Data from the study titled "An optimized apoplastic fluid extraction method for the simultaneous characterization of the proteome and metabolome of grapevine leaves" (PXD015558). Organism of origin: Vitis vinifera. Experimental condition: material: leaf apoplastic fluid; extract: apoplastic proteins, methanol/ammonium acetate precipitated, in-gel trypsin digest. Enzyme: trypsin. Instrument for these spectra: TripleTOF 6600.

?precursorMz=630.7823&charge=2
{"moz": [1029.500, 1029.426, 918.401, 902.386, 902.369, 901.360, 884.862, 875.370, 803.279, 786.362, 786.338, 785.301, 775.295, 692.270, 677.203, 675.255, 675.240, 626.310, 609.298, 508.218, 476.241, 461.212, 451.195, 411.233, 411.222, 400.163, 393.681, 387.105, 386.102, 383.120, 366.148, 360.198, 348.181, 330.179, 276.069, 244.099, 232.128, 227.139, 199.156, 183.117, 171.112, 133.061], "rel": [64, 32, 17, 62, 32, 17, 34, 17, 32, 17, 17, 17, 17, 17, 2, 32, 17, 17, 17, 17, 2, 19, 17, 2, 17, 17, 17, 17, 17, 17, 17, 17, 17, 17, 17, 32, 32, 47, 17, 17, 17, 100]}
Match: (+26.02)-ISPSTNC(+57.02)DQVN, 85%
PTMs: an acetaldehyde adduct on the N-terminus and carbamidomethylation on C7; Theoretical neutral mass: 1259.5452 Da; Precursor mass error: +3.8 ppm; Backbone bonds with an ion: 7 of 10; Taxon: Vitis vinifera; Precursor neutral mass: 1259.550 Da
Explained peaks: 133.061 y1, 232.128 y2, 360.198 y3, 227.139 b2, 411.222 b4, 626.310 b6, 786.338 b7, 901.360 b8, 1029.426 b9, 609.298 b6-NH3, 675.240 internal-PSTNC(+57.02)D